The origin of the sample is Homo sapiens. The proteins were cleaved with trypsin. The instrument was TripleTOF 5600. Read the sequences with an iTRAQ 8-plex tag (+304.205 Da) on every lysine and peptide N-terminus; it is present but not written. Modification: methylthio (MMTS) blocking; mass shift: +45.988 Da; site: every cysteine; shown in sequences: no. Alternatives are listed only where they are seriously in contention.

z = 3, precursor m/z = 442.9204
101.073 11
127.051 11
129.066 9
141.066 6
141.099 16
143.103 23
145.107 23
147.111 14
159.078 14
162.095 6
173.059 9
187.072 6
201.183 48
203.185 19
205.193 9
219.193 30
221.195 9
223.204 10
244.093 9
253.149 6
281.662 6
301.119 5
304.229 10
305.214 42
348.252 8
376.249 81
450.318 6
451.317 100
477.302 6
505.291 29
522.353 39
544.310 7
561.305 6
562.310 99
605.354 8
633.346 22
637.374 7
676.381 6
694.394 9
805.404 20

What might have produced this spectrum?
AEGAGDAK
Estimated confidence: 0.99
Alternatives: none close

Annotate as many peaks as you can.
451.317  y1
562.310  b3
376.249  b1
305.214  tag ion
522.353  y2
505.291  b2
633.346  b4
805.404  b6
129.066  int. GA
694.394  y4
244.093  int. AGD
605.354  a4
348.252  a1
544.310  b3-H2O
637.374  y3
477.302  a2
187.072  int. EG
676.381  y4-H2O

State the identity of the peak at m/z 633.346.
m/z: 633.346 | Ion: b4 | Description: the first 4 residues (AEGA), charge 1+

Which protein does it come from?
Non-histone chromosomal protein HMG-17 (HMGN2, P05204), residues 83 to 90.

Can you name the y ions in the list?
y1, y2, y3 and y4.